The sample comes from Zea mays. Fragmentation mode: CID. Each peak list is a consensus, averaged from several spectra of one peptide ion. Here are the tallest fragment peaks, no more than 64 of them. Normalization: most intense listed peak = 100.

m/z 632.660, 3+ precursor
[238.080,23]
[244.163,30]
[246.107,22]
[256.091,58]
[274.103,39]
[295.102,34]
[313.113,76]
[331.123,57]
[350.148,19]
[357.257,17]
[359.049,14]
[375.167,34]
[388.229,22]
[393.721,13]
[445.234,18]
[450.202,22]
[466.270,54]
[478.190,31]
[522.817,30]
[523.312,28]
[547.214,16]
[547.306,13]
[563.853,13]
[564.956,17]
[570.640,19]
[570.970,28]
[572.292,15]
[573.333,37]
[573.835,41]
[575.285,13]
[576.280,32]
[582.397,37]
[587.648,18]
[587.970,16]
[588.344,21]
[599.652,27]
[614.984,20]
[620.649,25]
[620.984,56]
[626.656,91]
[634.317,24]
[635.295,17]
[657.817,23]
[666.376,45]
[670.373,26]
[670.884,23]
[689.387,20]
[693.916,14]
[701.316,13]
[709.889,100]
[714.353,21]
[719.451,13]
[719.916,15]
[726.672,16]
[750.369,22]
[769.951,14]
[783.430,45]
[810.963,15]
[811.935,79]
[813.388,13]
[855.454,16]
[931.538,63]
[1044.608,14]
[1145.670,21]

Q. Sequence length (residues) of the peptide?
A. A total of 17 residues.

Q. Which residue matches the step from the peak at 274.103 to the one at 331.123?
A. The gap is 57.020, which matches glycine (G), residue mass 57.021.

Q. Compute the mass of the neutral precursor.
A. 1894.958 Da, i.e. (m/z − 1.00728) × 3.

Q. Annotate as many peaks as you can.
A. y12++ (709.889), p-H2O+++ (626.656), y14++ (811.935), b4-H2O (313.113), y8 (931.538), b3-H2O (256.091), b4 (331.123), y8++ (466.270), y11++ (666.376), y13++ (783.430), y10++ M+1 (573.835), b3 (274.103), y5 (582.397), y10++ (573.333), int. SWT (375.167), b5 (478.190), y9++ (522.817), y2 (244.163), y9++ M+1 (523.312), y15+++ M+1 (570.970), y16+++ (599.652), a3 (246.107), a5 (450.202), y10 (1145.670), y15+++ (570.640), int. PDH (350.148), y3 (357.257), y15++ (855.454), b6-H2O (547.214), y9 (1044.608), y6 (719.451), int. PDHPK (575.285)

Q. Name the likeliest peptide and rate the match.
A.
1) [Acetyl]-GSSGFSWTLPDHPKLPK - high